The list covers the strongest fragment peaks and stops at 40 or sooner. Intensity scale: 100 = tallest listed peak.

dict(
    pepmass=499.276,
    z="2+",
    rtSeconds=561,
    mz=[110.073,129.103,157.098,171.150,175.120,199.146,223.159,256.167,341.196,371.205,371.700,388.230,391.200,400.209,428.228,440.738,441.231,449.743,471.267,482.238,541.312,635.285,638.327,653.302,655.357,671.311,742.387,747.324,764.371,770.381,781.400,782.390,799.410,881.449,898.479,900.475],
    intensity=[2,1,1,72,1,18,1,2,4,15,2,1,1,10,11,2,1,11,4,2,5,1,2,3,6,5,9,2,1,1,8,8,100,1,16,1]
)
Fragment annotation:
mz,ion
341.196,y(2) +H[Carbamidomethyl]K
428.228,y(3) +S
541.312,y(4) +I
655.357,y(5) +N
742.387,y(6) +S
371.700,y(6)²⁺
799.410,y(7) +G
400.209,y(7)²⁺
898.479,y(8) +V
449.743,y(8)²⁺
199.146,b(2) +VV
256.167,b(3) +G
129.103,y(1)-H2O
638.327,y(5)-NH3
781.400,y(7)-H2O
782.390,y(7)-NH3
391.200,y(7)-H2O²⁺
881.449,y(8)-NH3
440.738,y(8)-H2O²⁺
441.231,y(8)-NH3²⁺
171.150,a(2)
157.098,VG internal
110.073,immonium H
Candidate sequences:
- VVGSNISH[Carbamidomethyl]K, 75%
- something unlisted, 25%

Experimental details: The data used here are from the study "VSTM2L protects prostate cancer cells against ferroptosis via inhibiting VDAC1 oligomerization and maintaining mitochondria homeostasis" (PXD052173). Sample: Homo sapiens. Cleaved with trypsin. Note that the data were acquired on Q Exactive HF with HCD fragmentation.